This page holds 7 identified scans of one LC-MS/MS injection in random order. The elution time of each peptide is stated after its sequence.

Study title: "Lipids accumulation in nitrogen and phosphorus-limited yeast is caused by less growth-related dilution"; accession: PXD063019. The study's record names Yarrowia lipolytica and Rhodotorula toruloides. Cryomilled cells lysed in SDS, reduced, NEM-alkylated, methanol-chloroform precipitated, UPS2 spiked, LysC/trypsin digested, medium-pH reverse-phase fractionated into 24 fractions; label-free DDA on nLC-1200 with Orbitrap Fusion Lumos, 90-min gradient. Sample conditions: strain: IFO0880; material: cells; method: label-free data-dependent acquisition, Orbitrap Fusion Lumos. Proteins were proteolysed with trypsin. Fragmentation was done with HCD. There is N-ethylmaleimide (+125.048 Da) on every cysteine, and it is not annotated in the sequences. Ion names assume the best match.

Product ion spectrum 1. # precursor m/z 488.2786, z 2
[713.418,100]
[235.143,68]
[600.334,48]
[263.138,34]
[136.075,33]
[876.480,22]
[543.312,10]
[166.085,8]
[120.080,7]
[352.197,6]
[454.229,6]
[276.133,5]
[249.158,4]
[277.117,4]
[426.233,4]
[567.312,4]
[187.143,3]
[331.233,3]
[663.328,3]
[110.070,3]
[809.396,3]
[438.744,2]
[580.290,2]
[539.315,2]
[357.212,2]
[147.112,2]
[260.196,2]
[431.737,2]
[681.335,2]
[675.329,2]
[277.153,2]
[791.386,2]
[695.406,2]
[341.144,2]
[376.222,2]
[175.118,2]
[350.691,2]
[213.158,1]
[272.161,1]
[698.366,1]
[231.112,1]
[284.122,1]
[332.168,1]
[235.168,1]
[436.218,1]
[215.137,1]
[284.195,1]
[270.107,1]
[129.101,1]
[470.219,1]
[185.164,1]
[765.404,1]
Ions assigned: y1 +K = 147.112, y2 +L = 260.196, y3 +A = 331.233, y5 +PD = 543.312, y5++ = 272.161, y6 +G = 600.334, y7 +L = 713.418, y7++ = 357.212, y8 +Y = 876.480, y8++ = 438.744, b2 +VY = 263.138, b3 +L = 376.222, y1-H2O = 129.101, y7-H2O = 695.406, a2 = 235.143, internal YL-CO = 249.158, internal GPD = 270.107, internal YL = 277.153, internal PDA = 284.122, internal GPDA = 341.144, Imm-Y = 136.075
Ranking: {"VYLGPDALK": 0.99}
Elution time: 50.1 minutes

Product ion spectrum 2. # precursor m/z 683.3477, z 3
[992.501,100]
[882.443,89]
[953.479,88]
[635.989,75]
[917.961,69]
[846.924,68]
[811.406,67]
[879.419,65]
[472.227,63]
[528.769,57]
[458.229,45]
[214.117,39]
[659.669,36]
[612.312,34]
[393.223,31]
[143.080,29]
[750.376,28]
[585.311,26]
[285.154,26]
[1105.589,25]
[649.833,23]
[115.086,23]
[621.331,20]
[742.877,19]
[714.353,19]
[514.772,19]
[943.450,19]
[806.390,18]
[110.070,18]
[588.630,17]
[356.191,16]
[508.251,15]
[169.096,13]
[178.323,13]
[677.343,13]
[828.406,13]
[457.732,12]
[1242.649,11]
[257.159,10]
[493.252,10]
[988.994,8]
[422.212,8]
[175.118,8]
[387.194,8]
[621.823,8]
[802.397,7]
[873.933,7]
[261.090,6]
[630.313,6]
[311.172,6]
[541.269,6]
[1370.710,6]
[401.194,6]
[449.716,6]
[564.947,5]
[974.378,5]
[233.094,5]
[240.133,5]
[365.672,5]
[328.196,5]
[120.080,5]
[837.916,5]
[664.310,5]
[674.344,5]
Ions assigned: y1 +R = 175.118, y3 +AF = 393.223, y4 +D = 508.251, y5 +L = 621.331, y5++ = 311.172, y6 +E = 750.376, y7 +E = 879.419, y8 +L = 992.501, y9 +L = 1105.589, y10 +H = 1242.649, y10++ = 621.823, y11 +Q = 1370.710, y12++ +N = 742.877, y13++ +H = 811.406, y14++ +A = 846.924, y15++ +A = 882.443, y16++ +A = 917.961, y16+++ = 612.312, y17++ +A = 953.479, y17+++ = 635.989, y18++ +A = 988.994, y18+++ = 659.669, b2 +AA = 143.080, b3 +A = 214.117, b4 +A = 285.154, b5 +A = 356.191, b9 = 806.390, b10 +H = 943.450, b10++ = 472.227, b11++ +L = 528.769, b12++ +L = 585.311, b13++ +E = 649.833, b14++ +E = 714.353, b16++ +LD = 828.406, y13-H2O++ = 802.397, y14-H2O++ = 837.916, y15-NH3++ = 873.933, a2 = 115.086, a4 = 257.159, a5 = 328.196, precursor-H2O+++ = 677.343, internal NQHL = 493.252, Imm-H = 110.070, Imm-F = 120.080
Ranking: {"AAAAAAHNQHLLEELDAFR": 0.99}
Elution time: 60.4 minutes

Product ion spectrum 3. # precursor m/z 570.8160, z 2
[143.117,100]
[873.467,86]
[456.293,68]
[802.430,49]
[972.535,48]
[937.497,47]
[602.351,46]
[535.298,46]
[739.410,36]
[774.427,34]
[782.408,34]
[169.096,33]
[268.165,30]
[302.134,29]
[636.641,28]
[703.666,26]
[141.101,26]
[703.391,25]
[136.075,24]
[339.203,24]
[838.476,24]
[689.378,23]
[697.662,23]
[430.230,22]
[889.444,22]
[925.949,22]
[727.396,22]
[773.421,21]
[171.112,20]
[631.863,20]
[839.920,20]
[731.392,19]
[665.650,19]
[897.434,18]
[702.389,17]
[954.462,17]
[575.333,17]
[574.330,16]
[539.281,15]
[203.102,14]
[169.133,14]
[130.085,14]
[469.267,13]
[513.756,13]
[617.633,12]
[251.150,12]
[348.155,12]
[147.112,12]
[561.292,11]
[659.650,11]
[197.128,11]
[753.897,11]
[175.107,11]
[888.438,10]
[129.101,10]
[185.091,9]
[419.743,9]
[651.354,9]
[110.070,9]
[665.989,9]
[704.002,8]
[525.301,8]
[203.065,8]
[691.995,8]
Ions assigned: y1 +K = 147.112, y6 = 602.351, y7 +E = 731.392, y8 +A = 802.430, y9 +A = 873.467, y10 +V = 972.535, y11++ +P = 535.298, b2 +AP = 169.096, b3 +V = 268.165, b4 +A = 339.203, b6 +AE = 539.281, y1-H2O = 129.101, y1-NH3 = 130.085, a2 = 141.101
Ranking: {"APVAAEPSASLK": 0.99}
Elution time: 34.3 minutes

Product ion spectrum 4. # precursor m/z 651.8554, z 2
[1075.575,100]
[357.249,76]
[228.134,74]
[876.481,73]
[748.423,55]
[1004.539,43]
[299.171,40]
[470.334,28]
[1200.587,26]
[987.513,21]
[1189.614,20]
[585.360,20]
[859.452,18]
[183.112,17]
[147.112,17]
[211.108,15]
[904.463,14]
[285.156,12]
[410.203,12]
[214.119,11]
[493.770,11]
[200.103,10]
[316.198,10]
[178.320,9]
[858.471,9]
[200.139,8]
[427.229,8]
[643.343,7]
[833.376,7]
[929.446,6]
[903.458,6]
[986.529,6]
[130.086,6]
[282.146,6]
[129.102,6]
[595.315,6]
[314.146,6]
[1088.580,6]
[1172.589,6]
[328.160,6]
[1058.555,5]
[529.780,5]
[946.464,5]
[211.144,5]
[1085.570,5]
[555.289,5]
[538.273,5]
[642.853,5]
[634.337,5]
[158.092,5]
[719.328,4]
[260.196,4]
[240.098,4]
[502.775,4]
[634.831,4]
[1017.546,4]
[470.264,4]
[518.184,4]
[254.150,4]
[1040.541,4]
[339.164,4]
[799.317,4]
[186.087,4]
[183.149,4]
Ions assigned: y1 +K = 147.112, y2 +L = 260.196, y3 +P = 357.249, y4 +L = 470.334, y5 +D = 585.360, y6 +Y = 748.423, y7 +Q = 876.481, y8 +Q = 1004.539, y8++ = 502.775, y9 +A = 1075.575, y10 +N = 1189.614, y10++ = 595.315, b2 +LN = 228.134, b3 +A = 299.171, b4 +Q = 427.229, b5 +Q = 555.289, b7 +YD = 833.376, b8 +L = 946.464, y1-H2O = 129.102, y1-NH3 = 130.086, y7-H2O = 858.471, y7-NH3 = 859.452, y8-H2O = 986.529, y8-NH3 = 987.513, y8-H2O++ = 493.770, y9-NH3 = 1058.555, y9-NH3++ = 529.780, y10-NH3 = 1172.589, b2-NH3 = 211.108, b3-NH3 = 282.146, b4-NH3 = 410.203, a2 = 200.139, precursor-H2O++ = 642.853, precursor-NH3++ = 643.343, internal NA-CO = 158.092, internal LP-CO = 183.149, internal NA = 186.087, internal AQ = 200.103, internal LP = 211.144, internal NAQ = 314.146, internal AQQ = 328.160
Ranking: {"LNAQQYDLPLK": 0.99}
Elution time: 55.4 minutes

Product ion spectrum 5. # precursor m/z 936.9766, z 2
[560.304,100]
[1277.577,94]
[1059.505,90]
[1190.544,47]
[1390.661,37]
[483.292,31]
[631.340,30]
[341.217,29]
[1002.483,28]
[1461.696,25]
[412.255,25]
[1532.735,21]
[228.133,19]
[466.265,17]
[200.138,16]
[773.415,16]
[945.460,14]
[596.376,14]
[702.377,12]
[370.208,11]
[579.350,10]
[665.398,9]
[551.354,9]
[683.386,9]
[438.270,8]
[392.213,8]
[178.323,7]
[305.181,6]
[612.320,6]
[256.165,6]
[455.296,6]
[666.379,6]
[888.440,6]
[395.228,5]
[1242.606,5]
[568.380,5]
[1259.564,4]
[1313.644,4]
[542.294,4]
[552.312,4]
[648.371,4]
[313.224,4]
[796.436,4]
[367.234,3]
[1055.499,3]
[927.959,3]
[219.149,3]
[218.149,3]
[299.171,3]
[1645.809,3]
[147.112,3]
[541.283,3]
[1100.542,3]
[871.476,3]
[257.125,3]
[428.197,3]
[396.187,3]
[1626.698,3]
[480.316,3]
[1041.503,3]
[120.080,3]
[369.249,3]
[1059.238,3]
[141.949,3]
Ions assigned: y1 +K = 147.112, y2 +A = 218.149, y3 +S = 305.181, y4 +S = 392.213, y6 +PA = 560.304, y7 +A = 631.340, y8 +A = 702.377, y9 +A = 773.415, y10 +D = 888.440, y11 +G = 945.460, y12 +G = 1002.483, y13 +G = 1059.505, y14 +M = 1190.544, y15 +S = 1277.577, y16 +L = 1390.661, y17 +A = 1461.696, y18 +A = 1532.735, y19 +L = 1645.809, b2 +NL = 228.133, b3 +L = 341.217, b4 +A = 412.255, b5 +A = 483.292, b6 +L = 596.376, b9 +SMG = 871.476, b12 +GGD = 1100.542, b14 +AA = 1242.606, b15 +A = 1313.644, y6-H2O = 542.294, y13-H2O = 1041.503, y15-H2O = 1259.564, b4-NH3 = 395.228, b5-NH3 = 466.265, b6-NH3 = 579.350, b7-H2O = 665.398, b7-NH3 = 666.379, b8-H2O = 796.436, a2 = 200.138, a3 = 313.224, a5 = 455.296, a6 = 568.380, internal LAA = 256.165, internal LLAA = 369.249
Ranking: {"NLLAALSMGGGDAAAPASSAK": 0.99}
Elution time: 73.1 minutes

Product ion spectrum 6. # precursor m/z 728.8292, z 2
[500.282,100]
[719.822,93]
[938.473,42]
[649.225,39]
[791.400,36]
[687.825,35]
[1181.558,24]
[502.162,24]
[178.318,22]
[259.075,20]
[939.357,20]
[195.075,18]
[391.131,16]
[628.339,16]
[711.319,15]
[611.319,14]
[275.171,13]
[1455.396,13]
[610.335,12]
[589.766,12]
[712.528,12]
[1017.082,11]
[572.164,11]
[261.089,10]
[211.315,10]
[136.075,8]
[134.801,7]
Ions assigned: y3 +GAK = 275.171, y5 +PQ = 500.282, y6 +Q = 628.339, y7 +Y = 791.400, y8 +F = 938.473, y10 +DQ = 1181.558, b3 +QM(ox)D = 391.131, y6-NH3 = 611.319, b2-NH3 = 259.075, b4-NH3 = 502.162, b5-NH3 = 649.225, b7-H2O = 939.357, precursor-H2O++ = 719.822, Imm-Y = 136.075
Ranking: {"QM(ox)DQFYQPQGAK": 0.99}
Elution time: 31.2 minutes

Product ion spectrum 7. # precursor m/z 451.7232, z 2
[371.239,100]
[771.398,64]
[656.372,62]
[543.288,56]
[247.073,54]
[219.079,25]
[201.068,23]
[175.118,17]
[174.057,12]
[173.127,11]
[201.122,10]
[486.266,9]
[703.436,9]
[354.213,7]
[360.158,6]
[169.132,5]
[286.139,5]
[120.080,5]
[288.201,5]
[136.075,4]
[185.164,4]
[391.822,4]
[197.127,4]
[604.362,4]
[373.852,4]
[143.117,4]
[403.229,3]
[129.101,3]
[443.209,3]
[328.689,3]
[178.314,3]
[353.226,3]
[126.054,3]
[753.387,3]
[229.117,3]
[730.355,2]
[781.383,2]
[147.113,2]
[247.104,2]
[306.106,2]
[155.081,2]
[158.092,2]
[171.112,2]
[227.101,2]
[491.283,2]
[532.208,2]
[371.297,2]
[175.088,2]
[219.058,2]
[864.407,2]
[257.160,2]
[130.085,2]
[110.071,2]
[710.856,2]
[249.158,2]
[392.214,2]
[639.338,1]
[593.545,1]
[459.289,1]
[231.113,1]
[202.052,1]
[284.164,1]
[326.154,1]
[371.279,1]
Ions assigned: y1 +R = 175.118, y3 +PV = 371.239, y4 +D = 486.266, y5 +G = 543.288, y6 +L = 656.372, y6++ = 328.689, y7 +D = 771.398, b2 +MD = 247.073, b3 +L = 360.158, b5 +GD = 532.208, y1-NH3 = 158.092, y2-NH3 = 257.160, y3-H2O = 353.226, y3-NH3 = 354.213, y6-NH3 = 639.338, y7-H2O = 753.387, a2 = 219.079, precursor-NH3++ = 443.209, internal LG-CO = 143.117, internal PV-CO = 169.132, internal LG = 171.112, internal PV = 197.127, internal DL = 229.117, internal DLG = 286.139
Ranking: {"MDLGDPVR": 0.99}
Further peaks fit a co-eluting peptide: SIVLVSASK [z=2] - y1 = 147.113, b2 = 201.122, y4 = 392.214, y5 = 491.283, y6 = 604.362, y7 = 703.436
Elution time: 42.5 minutes